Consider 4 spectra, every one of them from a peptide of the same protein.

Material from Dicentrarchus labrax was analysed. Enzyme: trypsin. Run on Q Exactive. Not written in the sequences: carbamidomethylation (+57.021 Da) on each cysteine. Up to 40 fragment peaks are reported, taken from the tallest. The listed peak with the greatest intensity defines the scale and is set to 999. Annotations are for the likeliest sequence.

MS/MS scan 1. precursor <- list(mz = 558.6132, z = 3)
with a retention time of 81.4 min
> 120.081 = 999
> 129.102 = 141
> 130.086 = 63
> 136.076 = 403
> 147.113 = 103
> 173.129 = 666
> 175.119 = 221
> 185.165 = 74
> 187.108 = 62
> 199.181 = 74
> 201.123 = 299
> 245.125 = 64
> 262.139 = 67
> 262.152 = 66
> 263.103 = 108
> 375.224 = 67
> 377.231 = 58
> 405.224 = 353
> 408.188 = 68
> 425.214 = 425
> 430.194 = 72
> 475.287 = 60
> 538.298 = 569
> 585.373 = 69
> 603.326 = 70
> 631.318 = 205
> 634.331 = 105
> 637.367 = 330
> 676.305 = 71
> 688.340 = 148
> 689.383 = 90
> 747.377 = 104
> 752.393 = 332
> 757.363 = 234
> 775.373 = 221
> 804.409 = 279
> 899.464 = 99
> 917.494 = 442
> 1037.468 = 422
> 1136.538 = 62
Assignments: F immonium = 120.08 | Y immonium = 136.08 | y1+ = 175.12 | y2-NH3+ = 245.13 | y2+ = 262.15 | internal FD = 263.10 | a3+ = 377.23 | b3+ = 405.22 | y3-NH3+ = 408.19 | y3+ = 425.21 | y4+ = 538.30 | a5+ = 603.33 | b5+ = 631.32 | y5+ = 637.37 | b6+ = 688.34 | a7+ = 747.38 | y6+ = 752.39 | b7-H2O+ = 757.36 | b7+ = 775.37 | y7+ = 899.46 | b9+ = 1037.47 | b10+ = 1136.54
Putative peptide: RTFPEGSFDVIYSR, 0.99

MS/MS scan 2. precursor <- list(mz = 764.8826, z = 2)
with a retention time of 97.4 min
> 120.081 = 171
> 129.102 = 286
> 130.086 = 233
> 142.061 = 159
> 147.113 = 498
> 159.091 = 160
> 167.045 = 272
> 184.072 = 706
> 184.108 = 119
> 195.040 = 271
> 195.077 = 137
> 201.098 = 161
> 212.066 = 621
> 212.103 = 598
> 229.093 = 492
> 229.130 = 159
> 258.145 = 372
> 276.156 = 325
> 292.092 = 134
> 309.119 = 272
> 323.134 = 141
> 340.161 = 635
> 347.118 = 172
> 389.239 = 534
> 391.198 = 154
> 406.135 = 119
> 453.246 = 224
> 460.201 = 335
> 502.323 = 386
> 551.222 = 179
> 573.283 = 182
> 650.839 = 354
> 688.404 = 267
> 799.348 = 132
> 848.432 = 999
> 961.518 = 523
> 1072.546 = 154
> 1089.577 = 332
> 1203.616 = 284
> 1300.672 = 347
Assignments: y1-H2O+ = 129.10 | y1-NH3+ = 130.09 | y1+ = 147.11 | W immonium = 159.09 | internal NP-CO = 184.11 | a2+ = 201.10 | b2-NH3+ = 212.07 | internal NP = 212.10 | b2+ = 229.09 | y2-H2O+ = 258.15 | y2+ = 276.16 | b3-NH3+ = 309.12 | internal PNQ = 340.16 | internal CW = 347.12 | y3+ = 389.24 | internal PNQI = 453.25 | internal ICW = 460.20 | y4+ = 502.32 | b5-NH3+ = 551.22 | internal ICWL = 573.28 | y10++ = 650.84 | y5+ = 688.40 | y6+ = 848.43 | y7+ = 961.52 | y8-NH3+ = 1072.55 | y8+ = 1089.58 | y9+ = 1203.62 | y10+ = 1300.67
Putative peptide: NNPNQICWLLEK, 0.99

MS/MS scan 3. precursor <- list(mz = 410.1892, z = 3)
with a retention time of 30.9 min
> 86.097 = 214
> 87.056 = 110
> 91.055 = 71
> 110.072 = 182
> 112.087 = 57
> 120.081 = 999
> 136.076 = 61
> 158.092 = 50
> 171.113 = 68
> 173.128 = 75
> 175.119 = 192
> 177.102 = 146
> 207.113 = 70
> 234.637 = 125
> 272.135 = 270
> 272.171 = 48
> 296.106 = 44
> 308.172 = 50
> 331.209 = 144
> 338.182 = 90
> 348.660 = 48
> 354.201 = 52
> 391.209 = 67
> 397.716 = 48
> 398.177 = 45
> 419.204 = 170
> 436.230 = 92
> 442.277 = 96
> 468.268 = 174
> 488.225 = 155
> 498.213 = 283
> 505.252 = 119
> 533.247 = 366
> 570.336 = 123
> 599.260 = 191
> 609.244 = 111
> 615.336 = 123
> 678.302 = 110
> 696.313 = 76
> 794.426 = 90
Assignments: N immonium = 87.06 | R-NH3 immonium = 112.09 | F immonium = 120.08 | Y immonium = 136.08 | y1-NH3+ = 158.09 | y1+ = 175.12 | b2+ = 272.14 | y2+ = 338.18 | y5++ = 348.66 | a3+ = 391.21 | b3+ = 419.20 | y3+ = 498.21 | a4+ = 505.25 | b4+ = 533.25 | y4+ = 599.26 | y5-H2O+ = 678.30 | y5+ = 696.31
Putative peptide: RDFNPTCYR, 0.99

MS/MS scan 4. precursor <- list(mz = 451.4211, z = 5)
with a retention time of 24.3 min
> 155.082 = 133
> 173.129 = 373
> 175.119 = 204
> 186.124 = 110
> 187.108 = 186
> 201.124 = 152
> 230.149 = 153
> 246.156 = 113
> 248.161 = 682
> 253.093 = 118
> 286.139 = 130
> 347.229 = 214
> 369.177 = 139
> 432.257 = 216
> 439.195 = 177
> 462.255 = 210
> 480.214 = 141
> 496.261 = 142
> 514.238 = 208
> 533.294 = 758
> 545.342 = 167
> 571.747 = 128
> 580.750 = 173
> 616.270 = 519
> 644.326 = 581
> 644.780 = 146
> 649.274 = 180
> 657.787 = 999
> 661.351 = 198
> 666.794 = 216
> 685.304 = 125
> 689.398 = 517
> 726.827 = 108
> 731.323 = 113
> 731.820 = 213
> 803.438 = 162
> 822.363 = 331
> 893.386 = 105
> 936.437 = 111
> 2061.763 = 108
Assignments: internal VT-CO = 173.13 | internal VT = 201.12 | y2-H2O+ = 230.15 | y2+ = 248.16 | internal ADV = 286.14 | y3+ = 347.23 | y4+ = 462.26 | b8++ = 480.21 | b4+ = 514.24 | y5+ = 533.29 | b10-H2O++ = 571.75 | b10++ = 580.75 | b11++ = 616.27 | y6-NH3+ = 644.33 | b12-H2O++ = 657.79 | y6+ = 661.35 | b12++ = 666.79 | b6+ = 685.30 | b13-H2O++ = 731.32 | b13-NH3++ = 731.82 | b7+ = 822.36
Putative peptide: NRQDNGHHSNATFIQADVTK, 0.99

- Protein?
  phosphoethanolamine N-methyltransferase (pmt, A0A8C4GPJ6).

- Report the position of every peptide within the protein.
  NRQDNGHHSNATFIQADVTK (84-103), RDFNPTCYR (160-168), NNPNQICWLLEK (209-220), RTFPEGSFDVIYSR (340-353).

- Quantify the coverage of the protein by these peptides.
  Covered: 55 of 518 residues = 11%.